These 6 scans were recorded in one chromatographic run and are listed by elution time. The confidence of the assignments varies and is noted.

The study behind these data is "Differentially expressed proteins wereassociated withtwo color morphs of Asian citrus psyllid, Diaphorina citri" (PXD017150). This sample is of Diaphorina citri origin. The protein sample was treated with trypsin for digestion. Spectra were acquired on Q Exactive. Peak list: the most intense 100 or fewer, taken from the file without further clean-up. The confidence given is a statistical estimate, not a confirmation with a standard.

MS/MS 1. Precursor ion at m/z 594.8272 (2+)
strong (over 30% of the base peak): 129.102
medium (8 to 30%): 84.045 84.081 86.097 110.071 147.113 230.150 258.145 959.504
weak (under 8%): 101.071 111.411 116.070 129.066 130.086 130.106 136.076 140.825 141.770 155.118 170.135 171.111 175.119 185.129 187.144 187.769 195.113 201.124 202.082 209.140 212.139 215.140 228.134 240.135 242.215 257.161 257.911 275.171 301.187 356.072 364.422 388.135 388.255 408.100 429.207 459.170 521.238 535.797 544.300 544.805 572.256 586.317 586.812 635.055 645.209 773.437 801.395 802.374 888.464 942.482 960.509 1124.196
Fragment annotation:
84.05  immonium E-H2O
84.08  immonium K-NH3
86.10  immonium L/I
101.07  immonium Q
129.10  y1-H2O
130.09  y1-NH3
130.11  y1-H2O isotope
147.11  y1
212.14  b2-H2O
230.15  b2
257.16  y2-H2O
258.15  y2-NH3
275.17  y2
301.19  b3
388.14  int. DE(+14.02)E
388.26  y3
459.17  int. ADE(+14.02)E
544.30  y9 2+
544.81  y9 2+ isotope
586.32  precursor-NH3 2+
773.44  y6
801.40  b7
888.46  y7
942.48  y8-NH3
959.50  y8
960.51  y8 isotope
Candidates:
#1 TKADE(+14.02)ELLQK (prob. 45%)
#2 TKADEE(+14.02)LLQK (prob. 45%)
Same sequence; the site is what is uncertain.

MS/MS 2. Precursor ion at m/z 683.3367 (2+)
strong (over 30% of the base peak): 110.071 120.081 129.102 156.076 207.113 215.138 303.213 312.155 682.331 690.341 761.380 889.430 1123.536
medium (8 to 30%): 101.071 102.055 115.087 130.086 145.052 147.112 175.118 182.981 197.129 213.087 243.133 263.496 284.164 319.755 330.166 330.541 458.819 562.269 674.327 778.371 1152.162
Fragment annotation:
101.07  immonium Q
102.06  a1
120.08  immonium F
129.10  y1-H2O
130.09  y1-NH3
147.11  y1
215.14  a2
243.13  b2
303.21  y2
312.16  b3-H2O
330.17  b3
562.27  y9 2+
674.33  precursor-H2O 2+
690.34  y5
761.38  y6
889.43  y7
1123.54  y9
Candidates:
#1 ELSFQAE(+14.02)EDRK (prob. 35%)
#2 ELSFQAEE(+14.02)DRK (prob. 35%)
#3 ELSFQAEED(+14.02)RK (prob. 15%)
Same sequence; the site is what is uncertain.

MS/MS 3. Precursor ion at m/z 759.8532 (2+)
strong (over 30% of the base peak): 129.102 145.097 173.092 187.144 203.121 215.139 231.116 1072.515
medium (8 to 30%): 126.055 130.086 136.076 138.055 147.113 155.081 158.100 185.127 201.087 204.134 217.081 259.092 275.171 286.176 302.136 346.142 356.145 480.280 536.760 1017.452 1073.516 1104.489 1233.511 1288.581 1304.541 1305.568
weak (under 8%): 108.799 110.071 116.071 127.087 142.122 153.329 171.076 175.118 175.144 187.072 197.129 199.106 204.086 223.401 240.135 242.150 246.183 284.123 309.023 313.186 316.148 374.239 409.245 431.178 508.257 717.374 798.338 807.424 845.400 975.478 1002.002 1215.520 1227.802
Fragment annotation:
129.10  y1-H2O
130.09  y1-NH3
147.11  y1
203.12  a2
204.13  y2
231.12  b2
275.17  y3
316.15  int. VDT
346.14  b3
356.15  int. PEE
374.24  y4
536.76  y10 2+
717.37  y7
1072.52  y10
1073.52  y10 isotope
1288.58  y12
Candidates:
#1 MVDTPEEAE(+14.02)EVAGK (prob. 40%)
#2 MVDTPEEAEE(+14.02)VAGK (prob. 40%)
#3 something unlisted (prob. 20%)
Same sequence; the site is what is uncertain.

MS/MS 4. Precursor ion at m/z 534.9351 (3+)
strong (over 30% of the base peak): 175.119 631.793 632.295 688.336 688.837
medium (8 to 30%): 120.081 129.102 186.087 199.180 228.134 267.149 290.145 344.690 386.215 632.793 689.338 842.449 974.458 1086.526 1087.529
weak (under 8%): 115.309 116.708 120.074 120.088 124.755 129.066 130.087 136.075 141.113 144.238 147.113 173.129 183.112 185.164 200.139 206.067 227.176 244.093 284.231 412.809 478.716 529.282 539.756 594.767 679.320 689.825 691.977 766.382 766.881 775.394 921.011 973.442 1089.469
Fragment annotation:
129.07  b2
175.12  y1
186.09  int. GQ
200.14  a3
228.13  b3
290.15  y2
344.69  y5 2+
594.77  y9-NH3 2+
631.79  y10 2+
632.30  y10 2+ isotope
632.79  y10 2+ 2nd isotope
688.34  y11 2+
688.84  y11 2+ isotope
689.34  y11 2+ 2nd isotope
766.38  y13 2+
766.88  y13 2+ isotope
Candidates:
#1 AGVLGQMEELRD(+14.02)DR (prob. 35%)
#2 AGVLGQMEELR(+14.02)DDR (prob. 30%)
#3 AGVLGQME(+14.02)ELRDDR (prob. 10%)
#4 AGVLGQMEE(+14.02)LRDDR (prob. 10%)
Same sequence; the site is what is uncertain.

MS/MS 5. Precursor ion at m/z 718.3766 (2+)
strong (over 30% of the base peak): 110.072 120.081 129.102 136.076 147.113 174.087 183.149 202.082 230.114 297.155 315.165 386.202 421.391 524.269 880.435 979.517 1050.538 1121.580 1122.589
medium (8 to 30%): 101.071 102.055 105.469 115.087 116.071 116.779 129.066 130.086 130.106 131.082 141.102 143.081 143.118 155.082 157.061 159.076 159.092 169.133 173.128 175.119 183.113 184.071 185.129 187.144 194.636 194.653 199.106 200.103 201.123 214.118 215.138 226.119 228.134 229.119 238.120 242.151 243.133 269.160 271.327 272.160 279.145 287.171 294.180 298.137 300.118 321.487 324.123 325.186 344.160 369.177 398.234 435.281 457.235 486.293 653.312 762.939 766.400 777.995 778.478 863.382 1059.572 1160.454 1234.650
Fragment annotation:
102.06  immonium E
115.09  int. AA-CO
120.08  immonium F
129.10  y1-H2O
130.09  y1-NH3
130.11  y1-H2O isotope
143.08  int. AA
147.11  y1
173.13  int. SL-CO
174.09  a2
183.11  int. SL-H2O
184.07  b2-H2O
185.13  int. LA
201.12  int. SL
202.08  b2
214.12  int. VN
215.14  int. LE-CO
228.13  int. NL
242.15  int. AAV
243.13  int. LE
272.16  int. SLA
287.17  a3
294.18  y2
297.16  b3-H2O
298.14  b3-NH3
315.17  b3
369.18  b4-NH3
386.20  b4
457.24  b5
524.27  y4
653.31  y5
766.40  y6
880.44  y7
979.52  y8
1050.54  y9
1121.58  y10
1122.59  y10 isotope
1234.65  y11
Candidates:
#1 NSLAAVNLESE(+14.02)FK (prob. 85%)
#2 something unlisted (prob. 15%)

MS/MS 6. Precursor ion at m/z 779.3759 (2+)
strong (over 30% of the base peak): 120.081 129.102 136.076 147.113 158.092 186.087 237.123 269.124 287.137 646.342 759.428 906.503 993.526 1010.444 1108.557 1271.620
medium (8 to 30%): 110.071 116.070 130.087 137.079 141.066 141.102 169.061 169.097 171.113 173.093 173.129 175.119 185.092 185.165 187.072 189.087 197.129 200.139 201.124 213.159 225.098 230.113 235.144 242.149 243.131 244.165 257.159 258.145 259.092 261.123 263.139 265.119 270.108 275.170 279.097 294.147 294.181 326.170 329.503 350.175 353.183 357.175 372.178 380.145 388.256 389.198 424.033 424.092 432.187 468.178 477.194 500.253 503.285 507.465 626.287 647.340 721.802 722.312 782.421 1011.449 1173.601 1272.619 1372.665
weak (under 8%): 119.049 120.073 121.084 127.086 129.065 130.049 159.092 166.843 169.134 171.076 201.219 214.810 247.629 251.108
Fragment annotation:
120.08  immonium F
121.08  immonium F isotope
129.10  y1-H2O
130.09  y1-NH3
136.08  immonium Y
137.08  immonium Y isotope
147.11  y1
158.09  a2
169.06  b2-NH3
173.09  int. AT
186.09  b2
237.12  int. TY-CO
242.15  int. LQ
257.16  y2-H2O
258.15  y2-NH3
259.09  int. E(+14.02)D
265.12  int. TY
269.12  b3-H2O
270.11  b3-NH3
275.17  y2
279.10  int. YD
287.14  b3
357.18  int. DLQ
372.18  int. LE(+14.02)D
380.15  int. TYD
388.26  y3
432.19  b4-H2O
503.29  y4
646.34  y5
647.34  y5 isotope
759.43  y6
906.50  y7
993.53  y8
1108.56  y9
1271.62  y10
1272.62  y10 isotope
1372.67  y11
Candidates:
#1 NATYDSFLE(+14.02)DLQK (prob. 90%)